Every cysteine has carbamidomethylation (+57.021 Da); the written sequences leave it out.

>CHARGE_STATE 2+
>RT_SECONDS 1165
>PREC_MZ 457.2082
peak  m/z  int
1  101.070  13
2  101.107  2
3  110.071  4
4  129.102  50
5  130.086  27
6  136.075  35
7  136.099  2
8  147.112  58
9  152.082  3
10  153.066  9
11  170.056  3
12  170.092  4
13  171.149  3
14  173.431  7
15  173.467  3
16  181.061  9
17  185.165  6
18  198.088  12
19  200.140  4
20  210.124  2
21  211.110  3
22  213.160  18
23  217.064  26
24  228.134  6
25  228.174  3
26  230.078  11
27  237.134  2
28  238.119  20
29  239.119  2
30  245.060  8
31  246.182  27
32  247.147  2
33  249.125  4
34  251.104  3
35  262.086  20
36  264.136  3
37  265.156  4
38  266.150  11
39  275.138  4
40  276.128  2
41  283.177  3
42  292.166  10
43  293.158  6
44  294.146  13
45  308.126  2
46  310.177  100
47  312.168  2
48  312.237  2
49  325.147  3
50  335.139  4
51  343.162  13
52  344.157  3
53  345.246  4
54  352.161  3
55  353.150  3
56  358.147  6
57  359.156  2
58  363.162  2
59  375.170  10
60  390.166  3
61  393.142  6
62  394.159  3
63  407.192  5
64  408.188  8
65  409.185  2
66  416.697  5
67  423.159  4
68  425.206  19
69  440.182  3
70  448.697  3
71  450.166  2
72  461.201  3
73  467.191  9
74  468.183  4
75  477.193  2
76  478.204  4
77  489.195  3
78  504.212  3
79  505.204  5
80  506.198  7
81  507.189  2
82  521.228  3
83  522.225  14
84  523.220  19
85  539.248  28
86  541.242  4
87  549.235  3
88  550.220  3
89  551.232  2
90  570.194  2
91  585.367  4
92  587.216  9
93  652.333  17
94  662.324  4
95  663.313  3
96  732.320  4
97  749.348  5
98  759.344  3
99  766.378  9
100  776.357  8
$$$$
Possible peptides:
1. M[Oxidation]NLNDYK	high
Elemental formula: C38H60N10O14S
Backbone bonds with an ion: 6 of 6
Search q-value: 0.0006
Source protein: Electron transfer flavoprotein FAD-binding domain protein (etfA, D5RDU7)
Peaks accounted for: 310.177 is y2; 147.112 is y1; 129.102 is y1-H2O; 136.075 is imm Y; 539.248 is y4; 130.086 is y1-NH3; 262.086 is b2; 425.206 is y3; 652.333 is y5; 522.225 is y4-NH3; 343.162 is int. LND; 198.088 is b2-CH4SO; 230.078 is int. ND; 375.170 is b3; 292.166 is y2-H2O; 766.378 is y6; 587.216 is b5-NH3; 245.060 is b2-NH3; 358.147 is b3-NH3; 228.134 is int. NL; 393.142 is int. NDY; 407.192 is y3-H2O; 749.348 is y6-NH3; 200.140 is int. NL-CO; 448.697 is parent-NH3 2+; 101.107 is imm K

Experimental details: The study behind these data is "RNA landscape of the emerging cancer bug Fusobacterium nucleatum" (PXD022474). Species sampled: Fusobacterium nucleatum subsp. nucleatum ATCC 23726. The sample: strain: ATCC 23726. Proteolytic enzyme: trypsin. How were the spectra acquired? On Orbitrap Fusion, using HCD.